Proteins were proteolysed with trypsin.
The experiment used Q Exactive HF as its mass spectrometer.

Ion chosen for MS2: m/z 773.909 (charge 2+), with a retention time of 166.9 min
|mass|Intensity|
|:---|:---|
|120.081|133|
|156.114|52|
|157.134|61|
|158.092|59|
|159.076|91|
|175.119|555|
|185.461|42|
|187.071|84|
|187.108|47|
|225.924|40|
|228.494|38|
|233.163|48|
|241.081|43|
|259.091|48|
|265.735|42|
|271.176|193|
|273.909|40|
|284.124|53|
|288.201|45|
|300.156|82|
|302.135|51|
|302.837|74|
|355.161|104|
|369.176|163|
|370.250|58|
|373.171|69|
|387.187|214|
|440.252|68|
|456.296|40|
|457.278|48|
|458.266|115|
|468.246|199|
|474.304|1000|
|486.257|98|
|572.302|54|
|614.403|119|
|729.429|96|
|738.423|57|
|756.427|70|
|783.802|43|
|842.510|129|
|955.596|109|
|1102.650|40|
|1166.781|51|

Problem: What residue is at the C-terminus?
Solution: Arginine [R].

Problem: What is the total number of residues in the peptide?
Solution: Peptide length = 13 residues.

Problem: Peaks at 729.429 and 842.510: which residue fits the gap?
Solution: The two peaks differ by 113.081; this matches leucine or isoleucine (L/I), residue mass 113.084.

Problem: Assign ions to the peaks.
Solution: 175.119 y1 | 120.081 imm F | 842.510 y7 | 614.403 y5 | 955.596 y8 | 729.429 y6 | 159.076 a2 | 187.071 b2 | 158.092 y1-NH3 | 1102.650 y9

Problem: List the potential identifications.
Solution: GEEEFLLDLIVNR (99%)

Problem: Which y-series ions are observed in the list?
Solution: y1, y5, y6, y7, y8 and y9.

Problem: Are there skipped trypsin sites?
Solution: Missed sites: 0.